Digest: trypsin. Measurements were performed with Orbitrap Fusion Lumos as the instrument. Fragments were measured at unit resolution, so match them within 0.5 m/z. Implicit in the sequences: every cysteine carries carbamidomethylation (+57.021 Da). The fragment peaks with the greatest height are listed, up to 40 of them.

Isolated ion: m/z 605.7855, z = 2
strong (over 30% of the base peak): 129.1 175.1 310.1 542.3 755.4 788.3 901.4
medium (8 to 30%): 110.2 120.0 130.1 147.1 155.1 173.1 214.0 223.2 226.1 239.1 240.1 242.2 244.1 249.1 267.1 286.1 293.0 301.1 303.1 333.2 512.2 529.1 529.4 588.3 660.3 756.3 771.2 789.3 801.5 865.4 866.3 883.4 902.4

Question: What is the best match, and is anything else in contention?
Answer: {"[Carbamyl]-EHLQMPEQR": "probable"}

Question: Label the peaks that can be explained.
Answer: 173.1 (b1); 175.1 (y1); 286.1 (y2-NH3); 303.1 (y2); 310.1 (b2); 512.2 (y4-NH3); 529.1 (y4); 660.3 (y5); 788.3 (y6); 789.3 (y6 iso1); 883.4 (y7-H2O); 901.4 (y7); 902.4 (y7 iso1)